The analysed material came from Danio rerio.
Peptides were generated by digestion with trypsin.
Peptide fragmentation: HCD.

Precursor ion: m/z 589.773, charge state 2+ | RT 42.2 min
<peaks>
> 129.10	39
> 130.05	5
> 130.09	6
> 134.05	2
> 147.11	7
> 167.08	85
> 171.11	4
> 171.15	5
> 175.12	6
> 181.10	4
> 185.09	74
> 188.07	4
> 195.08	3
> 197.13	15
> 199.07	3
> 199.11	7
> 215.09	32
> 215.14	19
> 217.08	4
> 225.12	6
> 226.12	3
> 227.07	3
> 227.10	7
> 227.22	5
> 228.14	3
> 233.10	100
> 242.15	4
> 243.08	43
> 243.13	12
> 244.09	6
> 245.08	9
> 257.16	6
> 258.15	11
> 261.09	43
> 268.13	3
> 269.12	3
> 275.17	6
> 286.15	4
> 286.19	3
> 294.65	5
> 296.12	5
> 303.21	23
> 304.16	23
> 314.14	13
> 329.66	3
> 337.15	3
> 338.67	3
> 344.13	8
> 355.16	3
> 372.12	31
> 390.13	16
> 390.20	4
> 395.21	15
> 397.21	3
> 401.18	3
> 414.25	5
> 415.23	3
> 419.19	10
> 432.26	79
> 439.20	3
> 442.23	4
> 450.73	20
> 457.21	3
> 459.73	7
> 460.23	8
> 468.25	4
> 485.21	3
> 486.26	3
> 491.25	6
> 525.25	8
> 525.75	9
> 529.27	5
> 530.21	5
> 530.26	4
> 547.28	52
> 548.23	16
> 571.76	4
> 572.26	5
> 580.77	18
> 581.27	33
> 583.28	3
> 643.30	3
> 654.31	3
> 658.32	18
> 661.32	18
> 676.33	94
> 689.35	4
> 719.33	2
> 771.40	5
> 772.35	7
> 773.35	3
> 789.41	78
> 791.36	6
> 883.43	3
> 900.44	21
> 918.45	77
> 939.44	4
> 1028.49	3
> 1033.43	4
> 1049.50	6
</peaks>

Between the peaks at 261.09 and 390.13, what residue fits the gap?
The gap equals 129.04 and corresponds to glutamate (E), which has a residue mass of 129.04.

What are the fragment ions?
y(1)-H2O	129.10
y(1)-NH3	130.09
y(1)	147.11
int(EL-CO)	215.14
int(ED-CO)	217.08
int(EL-H2O)	225.12
int(ED-H2O)	227.07
a(2)	233.10
b(2)-H2O	243.08
int(EL)	243.13
int(ED)	245.08
b(2)	261.09
int(ER)	286.15
y(2)-NH3	286.19
y(2)	303.21
y(5)-H2O^2	329.66
y(5)^2	338.67
b(3)-H2O	372.12
b(3)	390.13
y(6)^2	395.21
int(DER)	401.18
y(3)-H2O	414.25
y(3)-NH3	415.23
y(3)	432.26
y(7)-H2O^2	450.73
y(7)^2	459.73
b(4)-H2O	485.21
y(8)^2	525.25
y(8)^2 isotope	525.75
y(4)-H2O	529.27
y(4)	547.28
parent-H2O^2	580.77
y(5)-H2O	658.32
y(5)	676.33
y(6)-H2O	771.40
y(6)	789.41
y(7)-H2O	900.44
y(7)	918.45
y(8)	1049.50

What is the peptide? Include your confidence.
  EMELEDERK - almost certain, 99%

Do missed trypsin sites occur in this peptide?
No cut occurred after R8, so the count is 1.

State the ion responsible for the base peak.
m/z 233.10: a(2), the first 2 residues (EM), charge 1+, minus CO.

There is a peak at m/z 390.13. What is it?
The ion b(3) gives the peak at m/z 390.13; it corresponds to the first 3 residues (EME), charge 1+.